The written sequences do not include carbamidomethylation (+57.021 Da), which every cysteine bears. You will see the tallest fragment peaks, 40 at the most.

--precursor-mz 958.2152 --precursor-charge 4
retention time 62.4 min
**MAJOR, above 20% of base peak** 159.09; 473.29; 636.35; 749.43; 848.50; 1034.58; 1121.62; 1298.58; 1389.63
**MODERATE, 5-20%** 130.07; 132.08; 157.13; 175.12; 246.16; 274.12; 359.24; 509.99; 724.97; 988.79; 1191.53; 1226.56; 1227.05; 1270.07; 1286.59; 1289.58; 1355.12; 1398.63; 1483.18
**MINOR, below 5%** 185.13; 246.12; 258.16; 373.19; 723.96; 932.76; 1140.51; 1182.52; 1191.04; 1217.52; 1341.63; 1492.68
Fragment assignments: 157.13 a2; 159.09 W immonium; 175.12 y1; 185.13 b2; 246.12 internal SW-CO; 246.16 y2; 274.12 internal SW; 359.24 y3; 373.19 internal SWV; 473.29 y4; 636.35 y5; 749.43 y6; 848.50 y7; 932.76 b27^3; 1034.58 y8; 1121.62 y9; 1140.51 b21^2; 1182.52 b22-NH3^2; 1191.04 b22^2; 1226.56 b23^2; 1227.05 b23^2 iso1; 1270.07 b24^2; 1286.59 b12; 1289.58 b25-H2O^2; 1298.58 b25^2; 1355.12 b26^2; 1389.63 b27-H2O^2; 1398.63 b27^2
Sequences that fit: {"ALSDEDIRAEADTFMFGGHDTTASGLSWVLYNLAR": "good"}
Chemical formula: C168H253N45O56S
Calculated mass: 3828.8054 Da
Error: +6.9 ppm
Explained intensity: 87%
Protein match: Cytochrome P450 4F12 (CYP4F12, Q9HCS2)
Protein positions: 312-346
Order not fixed by the main ion series: A1-L2, S3-D12, T13-T21

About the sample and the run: The sample under study is from Homo sapiens. Enzyme used for proteolysis: trypsin. How were the ions fragmented? By HCD.